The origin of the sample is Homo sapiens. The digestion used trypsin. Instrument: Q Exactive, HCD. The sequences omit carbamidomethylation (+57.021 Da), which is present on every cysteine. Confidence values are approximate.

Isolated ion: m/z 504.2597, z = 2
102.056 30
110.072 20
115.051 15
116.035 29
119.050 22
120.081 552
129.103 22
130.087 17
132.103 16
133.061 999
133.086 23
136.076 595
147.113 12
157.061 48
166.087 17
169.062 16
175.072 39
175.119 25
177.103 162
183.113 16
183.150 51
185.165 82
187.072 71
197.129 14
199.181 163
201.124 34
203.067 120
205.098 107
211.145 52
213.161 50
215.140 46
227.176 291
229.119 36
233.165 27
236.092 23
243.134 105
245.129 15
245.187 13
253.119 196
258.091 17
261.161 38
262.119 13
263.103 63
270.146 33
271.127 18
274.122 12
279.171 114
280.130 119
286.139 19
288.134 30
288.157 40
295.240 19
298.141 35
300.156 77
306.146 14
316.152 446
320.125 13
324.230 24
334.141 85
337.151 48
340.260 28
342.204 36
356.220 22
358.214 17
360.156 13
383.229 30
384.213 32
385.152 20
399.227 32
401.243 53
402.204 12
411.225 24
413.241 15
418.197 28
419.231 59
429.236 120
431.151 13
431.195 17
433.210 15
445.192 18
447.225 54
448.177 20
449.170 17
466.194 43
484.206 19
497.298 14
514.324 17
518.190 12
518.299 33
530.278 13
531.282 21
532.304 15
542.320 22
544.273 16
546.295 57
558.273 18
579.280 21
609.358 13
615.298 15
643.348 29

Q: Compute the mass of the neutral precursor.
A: Using (m/z − 1.00728) × 2, the mass is 1006.505 Da.

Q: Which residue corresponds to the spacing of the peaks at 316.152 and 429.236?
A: The spacing of 113.084 matches leucine or isoleucine (L/I), whose residue mass is 113.084.

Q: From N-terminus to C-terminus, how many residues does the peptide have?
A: 9 residues in total.

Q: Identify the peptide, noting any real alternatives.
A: SDLLLEGFN
Confidence in the match: 0.99

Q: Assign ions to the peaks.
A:
133.06 → y1
120.08 → imm(F)
316.15 → b3
227.18 → internal-LL
199.18 → internal-LL-CO
177.10 → internal-GF-CO
429.24 → b4
203.07 → b2
280.13 → y2
205.10 → internal-GF
243.13 → internal-LE
334.14 → internal-EGF
300.16 → internal-LEG
187.07 → internal-EG
263.10 → y2-NH3
447.23 → internal-LEGF
401.24 → a4
337.15 → y3
215.14 → internal-LE-CO
466.19 → y4
288.16 → a3
175.07 → a2
229.12 → internal-DL
342.20 → internal-DLL
298.14 → b3-H2O
201.12 → internal-DL-CO
102.06 → imm(E)
116.04 → y1-NH3
340.26 → internal-LLL
411.23 → b4-H2O
356.22 → internal-LLE
542.32 → b5
579.28 → y5
449.17 → y4-NH3
514.32 → a5
169.06 → internal-EG-H2O
115.05 → y1-H2O
413.24 → internal-LLEG
320.13 → y3-NH3
262.12 → y2-H2O

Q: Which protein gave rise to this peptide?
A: Myosin-10 (MYH10, P35580), residues 297 to 305 (other genes whose proteins hold it: 1).

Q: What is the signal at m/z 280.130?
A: m/z: 280.130 | Ion: y2 | Description: the last 2 residues (FN), charge 1+

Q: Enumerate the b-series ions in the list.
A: b2, b3, b4 and b5.